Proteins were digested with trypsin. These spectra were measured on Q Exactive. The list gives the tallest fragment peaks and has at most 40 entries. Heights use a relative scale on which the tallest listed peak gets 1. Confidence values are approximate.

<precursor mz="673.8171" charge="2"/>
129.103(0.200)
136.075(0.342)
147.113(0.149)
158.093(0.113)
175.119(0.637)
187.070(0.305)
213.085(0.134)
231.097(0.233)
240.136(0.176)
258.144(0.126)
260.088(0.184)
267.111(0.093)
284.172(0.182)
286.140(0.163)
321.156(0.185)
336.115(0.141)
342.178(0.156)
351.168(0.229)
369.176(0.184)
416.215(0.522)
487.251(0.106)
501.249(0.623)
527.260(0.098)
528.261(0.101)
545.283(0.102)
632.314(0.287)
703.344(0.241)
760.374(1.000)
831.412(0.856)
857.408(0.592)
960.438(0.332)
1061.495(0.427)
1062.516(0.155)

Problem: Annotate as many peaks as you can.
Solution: y1-NH3 158.093, y1 175.119, b2 187.070, int(TE-H2O) 213.085, int(TE) 231.097, a3 258.144, b3 286.140, b4-H2O 369.176, y9²⁺ 416.215, y5-NH3 528.261, y5 545.283, y6 632.314, y7 703.344, y8 760.374, y9 831.412, y10 960.438, y11 1061.495

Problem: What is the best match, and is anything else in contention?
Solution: EGVTEAGASQGGQR, probability 0.99